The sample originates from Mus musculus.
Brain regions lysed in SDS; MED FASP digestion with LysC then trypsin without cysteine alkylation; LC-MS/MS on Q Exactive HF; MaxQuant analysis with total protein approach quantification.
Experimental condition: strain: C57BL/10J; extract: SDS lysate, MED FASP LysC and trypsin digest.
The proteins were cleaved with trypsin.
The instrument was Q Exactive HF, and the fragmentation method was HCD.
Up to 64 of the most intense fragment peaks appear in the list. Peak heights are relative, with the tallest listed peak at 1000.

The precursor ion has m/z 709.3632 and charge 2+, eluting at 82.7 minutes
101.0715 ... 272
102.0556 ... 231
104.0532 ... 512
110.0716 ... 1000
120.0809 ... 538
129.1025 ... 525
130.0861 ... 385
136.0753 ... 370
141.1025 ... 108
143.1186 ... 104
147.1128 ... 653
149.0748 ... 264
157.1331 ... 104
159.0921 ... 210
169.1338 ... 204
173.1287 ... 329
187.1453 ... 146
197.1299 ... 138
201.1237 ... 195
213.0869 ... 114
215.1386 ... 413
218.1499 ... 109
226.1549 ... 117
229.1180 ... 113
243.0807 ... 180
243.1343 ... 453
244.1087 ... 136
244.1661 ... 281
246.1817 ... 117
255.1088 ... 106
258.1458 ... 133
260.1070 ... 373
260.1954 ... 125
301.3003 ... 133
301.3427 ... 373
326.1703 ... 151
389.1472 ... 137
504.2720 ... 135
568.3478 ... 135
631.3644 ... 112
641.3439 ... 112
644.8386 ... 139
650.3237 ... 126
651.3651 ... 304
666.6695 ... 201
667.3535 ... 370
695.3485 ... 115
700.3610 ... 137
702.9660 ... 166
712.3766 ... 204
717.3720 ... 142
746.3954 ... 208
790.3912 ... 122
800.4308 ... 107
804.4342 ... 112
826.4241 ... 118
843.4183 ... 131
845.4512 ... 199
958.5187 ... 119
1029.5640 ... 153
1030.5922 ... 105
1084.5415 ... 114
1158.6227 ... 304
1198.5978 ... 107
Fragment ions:
y1 +K: 147.11
y5: 631.36
y6 +D: 746.40
y7 +V: 845.45
y9 +AL: 1029.56
y10 +E: 1158.62
b2 +MQ: 260.11
b3 +E: 389.15
y1-H2O: 129.10
y1-NH3: 130.09
y2-H2O: 258.15
b2-NH3: 243.08
precursor-H2O^2: 700.36
immonium Q: 101.07
immonium E: 102.06
immonium M: 104.05
Interpretation: MQEALVDLELEK [confident]
Formula: C61H104N14O22S | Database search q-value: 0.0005 | Source protein: Mitotic spindle assembly checkpoint protein MAD1 (Mad1l1, Q9WTX8) | Position in protein: 296-307 | Taxon: Mus musculus | Residues the ladder does not order: M1-Q2, A4-L5, L8-E11